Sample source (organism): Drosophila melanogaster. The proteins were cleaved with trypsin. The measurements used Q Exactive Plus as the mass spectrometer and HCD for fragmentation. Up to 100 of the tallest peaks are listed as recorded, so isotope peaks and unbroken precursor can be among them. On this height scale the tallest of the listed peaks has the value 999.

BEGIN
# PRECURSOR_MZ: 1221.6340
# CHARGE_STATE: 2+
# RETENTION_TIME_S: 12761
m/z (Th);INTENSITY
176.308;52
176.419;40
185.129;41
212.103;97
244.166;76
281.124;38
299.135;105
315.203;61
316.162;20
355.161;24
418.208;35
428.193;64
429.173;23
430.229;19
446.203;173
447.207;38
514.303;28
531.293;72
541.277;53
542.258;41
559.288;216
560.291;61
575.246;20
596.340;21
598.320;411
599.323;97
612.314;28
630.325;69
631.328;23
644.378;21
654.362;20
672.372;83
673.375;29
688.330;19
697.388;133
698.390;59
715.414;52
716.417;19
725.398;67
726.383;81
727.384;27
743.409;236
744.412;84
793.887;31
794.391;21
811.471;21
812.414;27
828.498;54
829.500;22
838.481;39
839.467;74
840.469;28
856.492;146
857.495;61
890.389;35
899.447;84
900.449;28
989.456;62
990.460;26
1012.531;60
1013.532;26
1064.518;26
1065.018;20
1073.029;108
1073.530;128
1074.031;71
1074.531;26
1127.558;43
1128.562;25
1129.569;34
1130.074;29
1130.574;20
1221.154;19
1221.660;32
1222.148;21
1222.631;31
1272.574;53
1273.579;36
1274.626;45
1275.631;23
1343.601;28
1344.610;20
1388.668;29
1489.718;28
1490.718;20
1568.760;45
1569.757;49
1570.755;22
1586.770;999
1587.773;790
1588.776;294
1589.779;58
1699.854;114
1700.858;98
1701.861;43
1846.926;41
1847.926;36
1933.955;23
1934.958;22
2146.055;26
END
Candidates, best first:
* LALPNSFIPTNFDISDVPADAPK: 99%
Molecular formula: C112H172N26O35
Precursor mass error: +2.3 ppm
Share of listed intensity explained: 85%
Bond coverage: 18 of 22
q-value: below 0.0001
From protein: Insulin-degrading enzyme (Ide, P22817)
Protein's organism: Drosophila melanogaster
Neutral mass: 2441.253 Da
Annotation:
1586.770 → y15
1587.773 → y15 iso1
598.320 → y6
1588.776 → y15 iso2
743.409 → b7
559.288 → PNSFI internal
446.203 → PNSF internal
856.492 → b8
697.388 → y7
1073.530 → y20 2+ iso1
1699.854 → y16
1073.029 → y20 2+
299.135 → PNS internal
1700.858 → y16 iso1
599.323 → y6 iso1
212.103 → PN internal
744.412 → b7 iso1
899.447 → y9
726.383 → b7-NH3
244.166 → y2
839.467 → b8-NH3
1074.031 → y20 2+ iso2
725.398 → b7-H2O
315.203 → y3
560.291 → PNSFI internal iso1
857.495 → b8 iso1
1012.531 → y10
698.390 → y7 iso1
1589.779 → y15 iso3
828.498 → a8
715.414 → a7
1569.757 → y15-NH3
1568.760 → y15-H2O
1274.626 → y12
1127.558 → y11
1701.861 → y16 iso2
185.129 → b2
1846.926 → y17
838.481 → b8-H2O
281.124 → PNS-H2O internal
447.207 → PNSF internal iso1
1847.926 → y17 iso1
1129.569 → y21 2+
793.887 → y15 2+
1388.668 → y13
1130.074 → y21 2+ iso1
900.449 → y9 iso1
1489.718 → y14
840.469 → b8-NH3 iso1
727.384 → b7-NH3 iso1
812.414 → y8
1064.518 → y20-NH3 2+
1013.532 → y10 iso1
1074.531 → y20 2+ iso3
1128.562 → y11 iso1
355.161 → PADA internal
1275.631 → y12 iso1
1933.955 → y18
1570.755 → y15-NH3 iso1
1934.958 → y18 iso1
829.500 → a8 iso1
794.391 → y15 2+ iso1
596.340 → b6
1490.718 → y14 iso1
1130.574 → y21 2+ iso2
575.246 → PTNFD internal
1065.018 → y20-NH3 2+ iso1
716.417 → a7 iso1
430.229 → y4
688.330 → PTNFDI internal